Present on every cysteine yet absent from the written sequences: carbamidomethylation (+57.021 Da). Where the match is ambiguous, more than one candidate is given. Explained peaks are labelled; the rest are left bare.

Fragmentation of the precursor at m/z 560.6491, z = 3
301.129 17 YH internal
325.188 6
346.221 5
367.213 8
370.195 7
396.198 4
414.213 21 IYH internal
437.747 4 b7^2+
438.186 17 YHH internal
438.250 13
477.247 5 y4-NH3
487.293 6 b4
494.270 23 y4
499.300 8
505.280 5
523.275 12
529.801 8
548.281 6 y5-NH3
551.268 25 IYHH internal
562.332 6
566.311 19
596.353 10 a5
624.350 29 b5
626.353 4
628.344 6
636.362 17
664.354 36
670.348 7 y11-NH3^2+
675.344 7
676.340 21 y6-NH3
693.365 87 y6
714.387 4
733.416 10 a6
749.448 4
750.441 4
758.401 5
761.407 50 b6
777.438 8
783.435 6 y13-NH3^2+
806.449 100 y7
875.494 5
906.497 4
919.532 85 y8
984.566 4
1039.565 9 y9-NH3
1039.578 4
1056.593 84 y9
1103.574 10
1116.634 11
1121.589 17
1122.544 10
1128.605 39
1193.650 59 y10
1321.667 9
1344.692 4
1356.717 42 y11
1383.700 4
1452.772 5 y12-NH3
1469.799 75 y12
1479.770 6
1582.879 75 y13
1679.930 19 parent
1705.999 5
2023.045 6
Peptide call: PLIYHHLLQAGYVR
Confidence: confident, 99%
Monoisotopic mass: 1678.9307 Da; Error: -3.1 ppm; Share of listed intensity explained: 73%; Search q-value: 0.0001; From protein: Treacle protein (Tcof1, O08784); Position in protein: 12-25; Taxon: Mus musculus; Precursor neutral mass: 1678.925 Da; Specificity: one end was not made by the enzyme; Order taken from the database: Q9-A10, G11-R14

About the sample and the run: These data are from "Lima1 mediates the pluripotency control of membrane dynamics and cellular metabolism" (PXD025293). The sample was sourced from Mus musculus. Recorded for this sample: treatment: proximity-dependent biotinylation of Lima1 interactors; extract: anti-biotin antibody enrichment of biotinylated peptides. Enzyme used for proteolysis: trypsin. Data acquired on timsTOF Pro. Peaks come from MaxQuant's processed lists, in which most multiply charged fragments are given as 1+.